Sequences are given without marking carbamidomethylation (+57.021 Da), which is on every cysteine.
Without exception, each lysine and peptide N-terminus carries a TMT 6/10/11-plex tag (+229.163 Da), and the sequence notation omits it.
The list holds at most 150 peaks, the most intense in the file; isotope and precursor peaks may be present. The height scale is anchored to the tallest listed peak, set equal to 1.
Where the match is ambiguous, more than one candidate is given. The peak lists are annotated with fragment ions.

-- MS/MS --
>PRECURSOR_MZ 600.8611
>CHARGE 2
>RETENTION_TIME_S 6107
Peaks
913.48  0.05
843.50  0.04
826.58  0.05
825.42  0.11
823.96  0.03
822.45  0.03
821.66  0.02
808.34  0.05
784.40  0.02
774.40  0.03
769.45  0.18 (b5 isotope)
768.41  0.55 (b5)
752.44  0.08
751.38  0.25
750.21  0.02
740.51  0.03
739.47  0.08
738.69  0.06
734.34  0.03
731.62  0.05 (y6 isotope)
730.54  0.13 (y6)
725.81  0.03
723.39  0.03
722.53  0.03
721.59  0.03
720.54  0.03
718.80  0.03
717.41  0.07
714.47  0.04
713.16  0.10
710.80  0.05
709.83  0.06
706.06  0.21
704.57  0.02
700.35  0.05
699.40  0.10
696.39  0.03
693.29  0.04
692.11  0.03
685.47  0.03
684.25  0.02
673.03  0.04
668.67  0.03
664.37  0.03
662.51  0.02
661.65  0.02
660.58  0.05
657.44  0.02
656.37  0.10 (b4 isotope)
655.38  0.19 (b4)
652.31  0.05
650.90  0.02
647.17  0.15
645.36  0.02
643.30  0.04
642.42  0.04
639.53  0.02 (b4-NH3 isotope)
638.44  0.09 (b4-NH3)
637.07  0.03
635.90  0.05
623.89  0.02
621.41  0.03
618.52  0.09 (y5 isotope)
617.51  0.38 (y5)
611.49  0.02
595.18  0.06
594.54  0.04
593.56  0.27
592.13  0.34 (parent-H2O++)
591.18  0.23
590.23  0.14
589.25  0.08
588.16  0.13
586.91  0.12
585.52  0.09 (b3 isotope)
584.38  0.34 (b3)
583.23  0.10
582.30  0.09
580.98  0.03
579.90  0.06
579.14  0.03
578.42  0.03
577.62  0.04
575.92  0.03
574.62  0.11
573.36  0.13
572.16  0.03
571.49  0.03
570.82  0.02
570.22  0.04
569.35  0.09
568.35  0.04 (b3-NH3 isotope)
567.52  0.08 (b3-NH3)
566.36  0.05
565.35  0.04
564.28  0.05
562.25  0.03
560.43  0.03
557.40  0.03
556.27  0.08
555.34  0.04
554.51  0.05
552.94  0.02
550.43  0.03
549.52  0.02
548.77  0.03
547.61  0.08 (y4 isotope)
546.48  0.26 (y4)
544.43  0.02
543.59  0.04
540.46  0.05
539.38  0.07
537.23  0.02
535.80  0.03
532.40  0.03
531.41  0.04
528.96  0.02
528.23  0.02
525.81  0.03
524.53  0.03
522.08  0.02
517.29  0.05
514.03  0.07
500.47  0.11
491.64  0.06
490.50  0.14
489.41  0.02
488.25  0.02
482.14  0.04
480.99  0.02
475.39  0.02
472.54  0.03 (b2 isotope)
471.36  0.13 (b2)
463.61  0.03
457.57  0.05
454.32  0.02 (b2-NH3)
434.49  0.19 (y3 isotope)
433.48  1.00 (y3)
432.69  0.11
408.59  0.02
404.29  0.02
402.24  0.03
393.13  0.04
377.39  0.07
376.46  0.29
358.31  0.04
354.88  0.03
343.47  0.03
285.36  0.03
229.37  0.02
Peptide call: LQLALEER
Confidence: tentative
Other contenders: QLLALEER (doubtful)
Two adjacent residues could be the other way round.

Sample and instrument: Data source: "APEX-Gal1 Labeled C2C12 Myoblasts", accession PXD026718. The specimen is from Mus musculus. Lysate methanol-precipitated, dissolved in urea, reduced with TCEP, alkylated with iodoacetamide, biotinylated proteins enriched on streptavidin beads, trypsin digested, TMT labeled and pooled; EASY PepMap RSLC C18 nanoLC on Orbitrap Fusion Tribrid. Conditions of this sample: strain: C2C12; material: myoblast cells; treatment: APEX-galectin-1 proximity labeling; extract: streptavidin enrichment of biotinylated proteins. The peptides result from digestion with trypsin. Run on Orbitrap Fusion, fragmented with CID. Fragment m/z values are accurate only to about 0.5.